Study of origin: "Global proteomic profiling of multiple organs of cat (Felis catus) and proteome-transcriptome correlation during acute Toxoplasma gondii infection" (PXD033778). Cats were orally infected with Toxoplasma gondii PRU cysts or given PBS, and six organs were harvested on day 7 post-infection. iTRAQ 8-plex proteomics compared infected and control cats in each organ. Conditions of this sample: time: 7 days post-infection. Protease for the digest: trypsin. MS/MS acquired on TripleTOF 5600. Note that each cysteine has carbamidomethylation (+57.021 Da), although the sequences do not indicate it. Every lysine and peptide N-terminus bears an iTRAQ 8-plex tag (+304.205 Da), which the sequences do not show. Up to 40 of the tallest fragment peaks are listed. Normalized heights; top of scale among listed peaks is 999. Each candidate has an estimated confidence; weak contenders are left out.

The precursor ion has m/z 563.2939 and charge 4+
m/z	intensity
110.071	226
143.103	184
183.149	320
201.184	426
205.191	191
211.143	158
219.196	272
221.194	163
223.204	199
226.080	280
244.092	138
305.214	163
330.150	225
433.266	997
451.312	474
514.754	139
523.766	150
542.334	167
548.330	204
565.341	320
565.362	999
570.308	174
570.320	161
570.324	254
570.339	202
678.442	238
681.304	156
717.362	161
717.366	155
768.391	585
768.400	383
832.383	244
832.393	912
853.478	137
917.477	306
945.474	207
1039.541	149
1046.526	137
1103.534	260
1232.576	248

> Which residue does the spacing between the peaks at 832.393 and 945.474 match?
The spacing of 113.081 matches leucine or isoleucine (L/I), whose residue mass is 113.084.

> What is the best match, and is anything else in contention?
QHM(+15.99)DITGEENPLNK - very high, 99%

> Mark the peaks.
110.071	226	Imm-H
143.103	184	unassigned
183.149	320	internal PL-CO
201.184	426	unassigned
205.191	191	unassigned
211.143	158	internal PL
219.196	272	unassigned
221.194	163	unassigned
223.204	199	unassigned
226.080	280	internal EN-H2O
244.092	138	internal EN
305.214	163	cleaved tag
330.150	225	unassigned
433.266	997	b1
451.312	474	y1
514.754	139	b6-H2O(2+)
523.766	150	b6(2+)
542.334	167	a2
548.330	204	y2-NH3
565.341	320	unassigned
565.362	999	y2
570.308	174	unassigned
570.320	161	unassigned
570.324	254	b2
570.339	202	unassigned
678.442	238	y3
681.304	156	unassigned
717.362	161	unassigned
717.366	155	b3
768.391	585	b4-CH4SO
768.400	383	unassigned
832.383	244	unassigned
832.393	912	b4
853.478	137	unassigned
917.477	306	a5
945.474	207	b5
1039.541	149	b7-CH4SO
1046.526	137	b6
1103.534	260	b7
1232.576	248	b8

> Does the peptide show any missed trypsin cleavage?
Zero.